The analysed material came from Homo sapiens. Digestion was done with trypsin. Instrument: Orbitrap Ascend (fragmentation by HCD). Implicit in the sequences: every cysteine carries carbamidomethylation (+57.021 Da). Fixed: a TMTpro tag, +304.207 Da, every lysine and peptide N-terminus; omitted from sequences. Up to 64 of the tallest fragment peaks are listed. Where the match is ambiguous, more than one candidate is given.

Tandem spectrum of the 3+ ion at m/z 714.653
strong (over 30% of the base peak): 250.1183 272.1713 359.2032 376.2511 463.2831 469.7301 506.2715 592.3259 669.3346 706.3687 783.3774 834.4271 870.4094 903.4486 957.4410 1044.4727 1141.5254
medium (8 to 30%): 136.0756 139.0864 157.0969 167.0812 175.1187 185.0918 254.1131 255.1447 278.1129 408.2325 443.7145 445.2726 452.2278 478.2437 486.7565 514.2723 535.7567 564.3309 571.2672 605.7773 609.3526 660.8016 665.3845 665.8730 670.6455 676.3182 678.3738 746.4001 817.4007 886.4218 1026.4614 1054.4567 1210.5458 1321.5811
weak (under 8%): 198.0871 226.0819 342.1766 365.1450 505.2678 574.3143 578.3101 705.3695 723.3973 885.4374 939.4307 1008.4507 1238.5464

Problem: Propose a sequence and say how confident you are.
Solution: ASENQS[+79.9663]PSSSNYFSPR
Match probability: 99%

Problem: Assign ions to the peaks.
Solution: 136.0756 Imm-Y, 157.0969 internal-PS-CO, 167.0812 internal-PS-H2O, 175.1187 y1+, 185.0918 internal-PS, 250.1183 internal-NY-CO, 255.1447 y2-NH3+, 272.1713 y2+, 278.1129 internal-NY, 342.1766 y3-NH3+, 359.2032 y3+, 365.1450 internal-SNY, 376.2511 b1+, 445.2726 b2-H2O+, 463.2831 b2+, 506.2715 y4+, 564.3309 a3+, 571.2672 y10++, 574.3143 b3-H2O+, 592.3259 b3+, 605.7773 y11-H3PO4++, 669.3346 y5+, 678.3738 a4+, 706.3687 b4+, 783.3774 y6+, 817.4007 b5-NH3+, 834.4271 b5+, 870.4094 y7+, 903.4486 b6-H3PO4+, 939.4307 y8-H2O+, 957.4410 y8+, 1026.4614 y9-H2O+, 1044.4727 y9+, 1141.5254 y10+, 1210.5458 y11-H3PO4+

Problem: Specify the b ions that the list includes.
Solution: b1, b2, b3, b4 and b5.